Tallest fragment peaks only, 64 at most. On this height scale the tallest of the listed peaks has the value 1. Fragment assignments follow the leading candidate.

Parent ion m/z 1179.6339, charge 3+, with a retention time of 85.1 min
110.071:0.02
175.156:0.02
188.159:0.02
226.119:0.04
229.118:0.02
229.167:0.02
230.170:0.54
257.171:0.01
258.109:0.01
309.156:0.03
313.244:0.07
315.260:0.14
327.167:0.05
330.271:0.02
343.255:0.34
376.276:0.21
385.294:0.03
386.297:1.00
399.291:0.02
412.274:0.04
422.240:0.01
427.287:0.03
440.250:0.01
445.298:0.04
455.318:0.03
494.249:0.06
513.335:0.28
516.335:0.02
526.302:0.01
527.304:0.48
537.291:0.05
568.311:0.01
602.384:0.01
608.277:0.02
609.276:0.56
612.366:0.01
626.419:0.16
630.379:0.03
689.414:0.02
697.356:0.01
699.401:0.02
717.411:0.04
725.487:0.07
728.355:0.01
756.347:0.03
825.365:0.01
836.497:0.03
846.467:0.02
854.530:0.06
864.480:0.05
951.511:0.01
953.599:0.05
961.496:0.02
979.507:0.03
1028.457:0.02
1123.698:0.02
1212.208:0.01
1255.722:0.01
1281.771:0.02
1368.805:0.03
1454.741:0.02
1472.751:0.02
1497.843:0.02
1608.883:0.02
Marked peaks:
mz,ion
376.276,y1
513.335,y2
257.171,y2²⁺
626.419,y3
725.487,y4
854.530,y5
953.599,y6
1123.698,y8
1281.771,y10
1368.805,y11
1497.843,y12
343.255,b1
494.249,b2
609.276,b3
756.347,b4
1028.457,b7
1472.751,b9
1608.883,y13-NH3
825.365,b5-H2O
1454.741,b9-H2O
315.260,a1
226.119,int PQ
229.118,int VE
258.109,int QE
309.156,int PQT-H2O
327.167,int PQT
427.287,int SK[+229.1629]-H2O
440.250,int PQTI
445.298,int SK[+229.1629]
455.318,int K[+229.1629]P
516.335,int ASK[+229.1629]
568.311,int PQTIQ
630.379,int NASK[+229.1629]
697.356,int PQTIQE
110.071,H immonium
230.170,whole tag
Best candidate: [+229.1629]-IC[+47.9847]DFSNASK[+229.1629]PQTIQESTGGIVEVLHK[+229.1629]
Posterior probability: 0.90
Runners-up: none
PTMs: a TMT 6/10/11-plex tag on the N-terminus, trioxidation on C2, a TMT 6/10/11-plex tag on K9 and a TMT 6/10/11-plex tag on K26; Calculated mass: 3535.8801 Da; Precursor mass error: -0.1 ppm; Backbone bonds with an ion: 16 of 25; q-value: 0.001; Taxon: Mus musculus; Measured neutral mass: 3535.880 Da; Order not fixed by the main ion series: S5-A7, S8-K9, P10-Q14, T17-G18, G19-I20

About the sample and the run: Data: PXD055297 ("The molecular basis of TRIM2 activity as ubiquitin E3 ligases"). Organisms in this study: Homo sapiens and Mus musculus. Recorded for this sample: method: TMT isobaric labelling, high pH reversed-phase fractionation, nanoLC-MS/MS DDA; fraction: fraction 3. The sample was digested using trypsin. Tandem mass spectra were obtained by HCD.